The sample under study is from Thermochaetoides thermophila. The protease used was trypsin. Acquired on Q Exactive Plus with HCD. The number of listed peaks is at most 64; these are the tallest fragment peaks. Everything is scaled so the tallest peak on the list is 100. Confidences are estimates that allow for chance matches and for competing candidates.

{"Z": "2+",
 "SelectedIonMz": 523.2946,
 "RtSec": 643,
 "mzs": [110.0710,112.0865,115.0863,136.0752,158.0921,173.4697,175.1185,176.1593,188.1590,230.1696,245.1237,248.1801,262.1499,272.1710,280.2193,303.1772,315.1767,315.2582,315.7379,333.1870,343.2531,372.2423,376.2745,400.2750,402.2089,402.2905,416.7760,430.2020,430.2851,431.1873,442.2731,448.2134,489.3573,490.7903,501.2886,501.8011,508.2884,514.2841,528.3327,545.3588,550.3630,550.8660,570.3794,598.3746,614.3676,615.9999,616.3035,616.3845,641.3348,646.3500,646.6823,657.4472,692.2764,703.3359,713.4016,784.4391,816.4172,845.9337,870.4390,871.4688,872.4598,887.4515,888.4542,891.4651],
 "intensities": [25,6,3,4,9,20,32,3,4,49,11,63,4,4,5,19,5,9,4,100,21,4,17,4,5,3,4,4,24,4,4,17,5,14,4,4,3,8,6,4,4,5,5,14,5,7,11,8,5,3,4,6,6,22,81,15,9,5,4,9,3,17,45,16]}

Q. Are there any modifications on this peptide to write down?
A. Yes, the following: a TMT 6/10/11-plex tag on the N-terminus and deamidation on N5.

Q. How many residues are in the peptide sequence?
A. Peptide length = 8 residues.

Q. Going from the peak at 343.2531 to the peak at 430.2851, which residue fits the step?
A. Observed difference: 87.0320. Matching residue: serine (S). Residue mass: 87.0320.

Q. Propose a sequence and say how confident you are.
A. (tmt)-LSPAN(deam)ASR, probability 99%

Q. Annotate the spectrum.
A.
m/z 112.0865: immonium R-NH3
m/z 158.0921: y1-NH3
m/z 175.1185: y1
m/z 230.1696: whole tag
m/z 245.1237: y2-NH3
m/z 262.1499: y2
m/z 315.1767: y3-H2O
m/z 315.2582: a1
m/z 333.1870: y3
m/z 343.2531: b1
m/z 402.2905: a2
m/z 430.2020: y4-H2O
m/z 430.2851: b2
m/z 431.1873: y4-NH3
m/z 448.2134: y4
m/z 514.2841: precursor-H2O(2+)
m/z 570.3794: a4
m/z 598.3746: b4
m/z 616.3035: y6
m/z 703.3359: y7
m/z 713.4016: b5
m/z 784.4391: b6
m/z 871.4688: b7